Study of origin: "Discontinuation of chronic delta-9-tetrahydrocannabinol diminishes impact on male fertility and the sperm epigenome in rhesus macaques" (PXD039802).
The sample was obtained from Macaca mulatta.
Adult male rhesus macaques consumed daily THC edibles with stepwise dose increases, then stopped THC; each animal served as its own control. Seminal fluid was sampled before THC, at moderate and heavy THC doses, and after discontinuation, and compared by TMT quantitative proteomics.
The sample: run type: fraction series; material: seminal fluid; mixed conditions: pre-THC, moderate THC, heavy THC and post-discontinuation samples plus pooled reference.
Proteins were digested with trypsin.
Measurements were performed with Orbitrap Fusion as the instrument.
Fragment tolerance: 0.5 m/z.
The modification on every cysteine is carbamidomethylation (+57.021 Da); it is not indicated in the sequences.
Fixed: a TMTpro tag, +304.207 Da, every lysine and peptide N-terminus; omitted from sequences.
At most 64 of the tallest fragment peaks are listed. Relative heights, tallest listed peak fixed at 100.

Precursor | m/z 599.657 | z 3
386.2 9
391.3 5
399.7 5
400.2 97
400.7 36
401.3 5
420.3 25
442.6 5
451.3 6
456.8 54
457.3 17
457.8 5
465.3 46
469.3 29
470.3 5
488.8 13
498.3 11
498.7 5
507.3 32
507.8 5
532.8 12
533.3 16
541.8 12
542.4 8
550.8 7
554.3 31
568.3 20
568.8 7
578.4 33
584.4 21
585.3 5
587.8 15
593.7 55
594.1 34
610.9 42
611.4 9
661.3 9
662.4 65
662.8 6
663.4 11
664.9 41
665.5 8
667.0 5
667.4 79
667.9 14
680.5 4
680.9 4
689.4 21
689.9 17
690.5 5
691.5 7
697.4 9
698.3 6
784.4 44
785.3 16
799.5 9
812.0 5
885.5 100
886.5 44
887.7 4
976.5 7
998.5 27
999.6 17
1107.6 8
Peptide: DIEHLTSLDFFR, 0.99
Formula: C76[13C]7H126N18[15N]2O24
Calculated mass: 1795.9429 Da
Intensity explained: 59%
Bond coverage: 10 of 11
Protein: Autotaxin (ENPP2, F6YGP1)
Protein positions: 1000-1011
Peak labels: y(3) = 469.3 | y(4) = 584.4 | y(5) = 697.4 | y(6) = 784.4 | y(7) = 885.5 | y(8) = 998.5 | y(9)²⁺ = 568.3 | y(11)²⁺ = 689.4 | b(1) = 420.3 | b(2) = 533.3 | b(3) = 662.4 | b(4) = 799.5 | b(4)²⁺ = 400.2 | b(5)²⁺ = 456.8 | b(6)²⁺ = 507.3 | b(7)²⁺ = 550.8 | b(9)²⁺ = 664.9 | b(11)²⁺ = 812.0 | y(3)-H2O = 451.3 | b(6)-H2O²⁺ = 498.3 | b(7)-H2O²⁺ = 541.8 | precursor-H2O³⁺ = 593.7 | y(3) 13C = 470.3 | y(4) 13C = 585.3 | y(6) 13C = 785.3 | y(7) 13C = 886.5 | y(8) 13C = 999.6